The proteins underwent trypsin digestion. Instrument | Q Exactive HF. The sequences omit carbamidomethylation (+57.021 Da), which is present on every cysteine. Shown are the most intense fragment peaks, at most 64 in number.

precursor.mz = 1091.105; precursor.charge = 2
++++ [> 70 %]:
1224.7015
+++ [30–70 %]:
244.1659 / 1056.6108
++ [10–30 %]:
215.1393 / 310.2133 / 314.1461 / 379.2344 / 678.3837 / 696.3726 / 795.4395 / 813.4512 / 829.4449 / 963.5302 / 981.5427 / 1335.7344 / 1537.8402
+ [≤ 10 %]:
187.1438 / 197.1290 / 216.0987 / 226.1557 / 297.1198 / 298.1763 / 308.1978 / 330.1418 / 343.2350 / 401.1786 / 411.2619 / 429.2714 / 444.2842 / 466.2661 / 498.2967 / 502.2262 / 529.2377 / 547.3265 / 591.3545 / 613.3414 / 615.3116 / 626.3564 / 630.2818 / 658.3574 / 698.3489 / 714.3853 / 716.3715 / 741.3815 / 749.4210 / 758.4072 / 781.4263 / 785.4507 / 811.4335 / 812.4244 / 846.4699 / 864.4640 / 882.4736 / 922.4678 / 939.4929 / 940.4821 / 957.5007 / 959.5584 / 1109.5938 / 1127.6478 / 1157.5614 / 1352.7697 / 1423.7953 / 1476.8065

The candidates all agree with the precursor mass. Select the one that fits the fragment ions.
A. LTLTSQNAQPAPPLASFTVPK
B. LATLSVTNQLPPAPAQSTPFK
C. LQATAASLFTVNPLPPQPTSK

LTLTSQNAQPAPPLASFTVPK, choice A. Match counts for b and y ions: 18 for A, 0 for B and 1 for C.

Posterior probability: 99%
Annotation: a2 (187.14); b2-H2O (197.13); b2 (215.14); internal-SQ (216.10); y2-H2O (226.16); y2 (244.17); internal-TVP (298.18); internal-PPL (308.20); b3-H2O (310.21); internal-QNA (314.15); internal-SQN (330.14); y3 (343.24); internal-APPL (379.23); internal-SQNA (401.18); b4-H2O (411.26); b4 (429.27); y4 (444.28); internal-PPLAS (466.27); b5-H2O (498.30); internal-PAPPLA (547.33); y5 (591.35); b6-H2O (626.36); y6 (678.38); b7-NH3 (741.38); y7 (749.42); b7 (758.41); b8-H2O (811.43); b8-NH3 (812.42); b8 (829.44); b9-H2O (939.49); b9-NH3 (940.48); b9 (957.50); y9 (959.56); y10 (1056.61); y11 (1127.65); y12 (1224.70); y13-NH3 (1335.73); y13 (1352.77); y14 (1423.80); y15 (1537.84)